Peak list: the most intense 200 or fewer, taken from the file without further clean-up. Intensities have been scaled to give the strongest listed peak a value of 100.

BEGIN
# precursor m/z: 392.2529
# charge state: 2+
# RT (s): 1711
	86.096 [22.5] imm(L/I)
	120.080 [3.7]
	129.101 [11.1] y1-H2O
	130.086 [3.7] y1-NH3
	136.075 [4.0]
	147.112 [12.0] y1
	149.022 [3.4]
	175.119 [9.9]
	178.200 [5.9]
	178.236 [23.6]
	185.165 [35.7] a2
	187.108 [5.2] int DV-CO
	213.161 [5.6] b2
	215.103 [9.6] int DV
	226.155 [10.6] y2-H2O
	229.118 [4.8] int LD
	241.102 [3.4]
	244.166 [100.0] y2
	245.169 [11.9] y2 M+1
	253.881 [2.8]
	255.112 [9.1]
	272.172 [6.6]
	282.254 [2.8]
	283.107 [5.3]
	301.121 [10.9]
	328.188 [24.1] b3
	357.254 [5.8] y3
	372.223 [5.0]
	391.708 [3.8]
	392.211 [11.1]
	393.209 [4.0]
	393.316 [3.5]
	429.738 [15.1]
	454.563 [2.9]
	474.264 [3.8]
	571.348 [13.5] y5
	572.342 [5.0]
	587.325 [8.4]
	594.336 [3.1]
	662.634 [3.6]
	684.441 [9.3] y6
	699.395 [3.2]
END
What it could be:
1) VLDVIPK - 99%
Modifications: none; Calculated monoisotopic mass: 782.4902 Da; Bonds covered: 6 of 6; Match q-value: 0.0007; Protein match: Uncharacterized protein (I4F81_003392, A0ACC3BS32); Residues: 356-362; Stretches of unproven order: none

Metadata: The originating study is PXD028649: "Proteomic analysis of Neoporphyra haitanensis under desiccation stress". Material from Pyropia haitanensis was analysed. Sample details: material: thalli; treatment: desiccation to 5% relative water content. Digested with trypsin. Instrument: Orbitrap Fusion Lumos, HCD.